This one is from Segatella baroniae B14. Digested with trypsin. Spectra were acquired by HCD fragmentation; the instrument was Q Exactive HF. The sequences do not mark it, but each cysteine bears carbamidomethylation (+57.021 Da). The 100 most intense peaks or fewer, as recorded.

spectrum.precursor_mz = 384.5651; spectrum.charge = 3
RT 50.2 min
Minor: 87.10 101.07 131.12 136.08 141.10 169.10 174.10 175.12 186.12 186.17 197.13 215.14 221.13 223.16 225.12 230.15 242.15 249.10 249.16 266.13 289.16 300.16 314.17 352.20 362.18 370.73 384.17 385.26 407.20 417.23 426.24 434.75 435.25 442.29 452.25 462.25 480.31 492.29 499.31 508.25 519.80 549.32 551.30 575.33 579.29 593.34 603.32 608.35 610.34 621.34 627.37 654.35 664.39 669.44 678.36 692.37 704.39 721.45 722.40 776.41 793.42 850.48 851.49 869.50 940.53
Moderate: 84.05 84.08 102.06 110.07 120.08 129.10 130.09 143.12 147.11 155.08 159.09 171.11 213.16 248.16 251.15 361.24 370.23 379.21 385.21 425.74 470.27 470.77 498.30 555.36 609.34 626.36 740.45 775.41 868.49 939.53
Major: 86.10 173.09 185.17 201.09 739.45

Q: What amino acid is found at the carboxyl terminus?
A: It is lysine (K).

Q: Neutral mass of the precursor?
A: With 1.00728 as the proton mass, (m/z − 1.00728) × 3 = 1150.673 Da.

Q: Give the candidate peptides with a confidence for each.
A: LVAELQHLTK
ID confidence: 99%

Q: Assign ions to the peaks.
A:
- imm E-H2O, 84.05
- imm K-NH3, 84.08
- imm L/I, 86.10
- imm L/I isotope, 87.10
- imm Q, 101.07
- imm E, 102.06
- imm H, 110.07
- y1-H2O, 129.10
- y1-NH3, 130.09
- int VA-CO, 143.12
- y1, 147.11
- int VA, 171.11
- int AE-CO, 173.09
- int AE-CO isotope, 174.10
- a2, 185.17
- a2 isotope, 186.17
- int LT-H2O, 197.13
- int AE, 201.09
- b2, 213.16
- int LT, 215.14
- int HL-CO, 223.16
- y2-H2O, 230.15
- int LQ, 242.15
- y2, 248.16
- y2 isotope, 249.16
- int HL, 251.15
- int QH, 266.13
- int VAE, 300.16
- int AEL, 314.17
- int HLT, 352.20
- y3, 361.24
- y6^2+, 370.23
- y6^2+ isotope, 370.73
- int LQH, 379.21
- y7-H2O^2+, 425.74
- y7-H2O^2+ isotope, 426.24
- y7^2+, 434.75
- y7^2+ isotope, 435.25
- y8^2+, 470.27
- y8^2+ isotope, 470.77
- int LQHL, 492.29
- y4, 498.30
- y4 isotope, 499.31
- int ELQH, 508.25
- y9^2+, 519.80
- y5-H2O, 608.35
- y5-NH3, 609.34
- y5-NH3 isotope, 610.34
- y5, 626.36
- y5 isotope, 627.37
- y6, 739.45
- y6 isotope, 740.45
- y7-H2O, 850.48
- y7-H2O isotope, 851.49
- y7, 868.49
- y7 isotope, 869.50
- y8, 939.53
- y8 isotope, 940.53

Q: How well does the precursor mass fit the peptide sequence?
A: theoretical_mz=384.5643; error=+2.1 ppm.

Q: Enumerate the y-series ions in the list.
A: y1, y2, y3, y4, y5, y6, y7, y8 and y9.